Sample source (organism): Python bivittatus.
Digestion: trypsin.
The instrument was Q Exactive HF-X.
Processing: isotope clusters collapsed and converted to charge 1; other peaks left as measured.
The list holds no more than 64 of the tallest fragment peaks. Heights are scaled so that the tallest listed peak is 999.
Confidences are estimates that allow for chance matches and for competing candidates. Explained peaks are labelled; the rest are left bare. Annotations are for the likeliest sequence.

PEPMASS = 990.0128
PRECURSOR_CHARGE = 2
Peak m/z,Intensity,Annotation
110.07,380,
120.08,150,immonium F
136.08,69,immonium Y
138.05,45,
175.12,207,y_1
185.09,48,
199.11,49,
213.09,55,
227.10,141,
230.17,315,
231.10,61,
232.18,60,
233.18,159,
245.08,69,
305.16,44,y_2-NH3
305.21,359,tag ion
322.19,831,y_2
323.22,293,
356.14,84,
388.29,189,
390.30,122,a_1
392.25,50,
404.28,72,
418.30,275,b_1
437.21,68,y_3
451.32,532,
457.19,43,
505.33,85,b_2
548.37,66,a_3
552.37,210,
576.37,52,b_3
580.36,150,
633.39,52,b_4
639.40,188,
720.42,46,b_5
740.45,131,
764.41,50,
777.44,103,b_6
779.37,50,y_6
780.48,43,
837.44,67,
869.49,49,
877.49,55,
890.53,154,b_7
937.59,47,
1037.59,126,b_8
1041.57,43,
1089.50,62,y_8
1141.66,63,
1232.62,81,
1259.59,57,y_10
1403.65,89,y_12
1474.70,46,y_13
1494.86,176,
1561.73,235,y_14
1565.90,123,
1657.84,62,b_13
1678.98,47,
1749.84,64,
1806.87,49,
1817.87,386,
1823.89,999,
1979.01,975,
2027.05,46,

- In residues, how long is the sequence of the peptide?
  It has 15 residues.

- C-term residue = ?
  R, arginine.

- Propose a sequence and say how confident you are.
  (tmtpro)-LSAGSGIFYNVEDFR
Confidence in the match: confident
Other contenders: nothing close

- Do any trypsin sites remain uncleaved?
  None.

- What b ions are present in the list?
  b1, b2, b3, b4, b5, b6, b7, b8 and b13.

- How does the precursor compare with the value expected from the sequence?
  The error is -0.5 ppm relative to the theoretical m/z of 990.0133.

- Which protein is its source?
  N(6)-L-threonylcarbamoyladenine synthase (OSGEPL1, A0A9F2KUZ7), residues 385 to 399.